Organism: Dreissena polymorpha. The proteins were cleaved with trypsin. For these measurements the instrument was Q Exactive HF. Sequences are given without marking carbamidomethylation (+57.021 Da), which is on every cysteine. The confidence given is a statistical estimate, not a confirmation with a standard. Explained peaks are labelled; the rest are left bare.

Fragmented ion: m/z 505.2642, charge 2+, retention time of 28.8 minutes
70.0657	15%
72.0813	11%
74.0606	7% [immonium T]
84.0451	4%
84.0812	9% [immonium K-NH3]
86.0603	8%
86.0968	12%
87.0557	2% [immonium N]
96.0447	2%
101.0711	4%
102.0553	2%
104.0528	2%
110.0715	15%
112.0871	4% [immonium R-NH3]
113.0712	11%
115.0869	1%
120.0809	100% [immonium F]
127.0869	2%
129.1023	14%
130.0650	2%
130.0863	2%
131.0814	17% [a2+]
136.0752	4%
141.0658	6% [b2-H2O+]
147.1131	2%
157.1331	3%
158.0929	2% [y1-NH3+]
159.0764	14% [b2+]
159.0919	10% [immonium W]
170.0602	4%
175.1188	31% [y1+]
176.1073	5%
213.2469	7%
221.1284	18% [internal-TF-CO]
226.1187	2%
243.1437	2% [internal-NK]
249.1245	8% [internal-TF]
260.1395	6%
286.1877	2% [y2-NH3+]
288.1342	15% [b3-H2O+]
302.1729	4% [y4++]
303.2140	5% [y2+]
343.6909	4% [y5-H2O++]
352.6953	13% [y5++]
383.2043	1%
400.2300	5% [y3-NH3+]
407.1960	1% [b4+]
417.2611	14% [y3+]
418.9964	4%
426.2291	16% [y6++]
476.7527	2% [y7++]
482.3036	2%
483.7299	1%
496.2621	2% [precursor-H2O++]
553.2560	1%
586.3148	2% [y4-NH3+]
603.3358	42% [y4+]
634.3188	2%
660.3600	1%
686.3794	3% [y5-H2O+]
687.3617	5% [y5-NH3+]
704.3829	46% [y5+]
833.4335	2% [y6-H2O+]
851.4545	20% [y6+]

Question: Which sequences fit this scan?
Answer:
  GTFTWNKR 99%

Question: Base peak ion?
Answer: The peak at m/z 120.0809 is immonium F: the immonium ion of phenylalanine.

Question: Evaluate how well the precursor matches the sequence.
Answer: The deviation from the calculated m/z of 505.2643 is -0.3 ppm.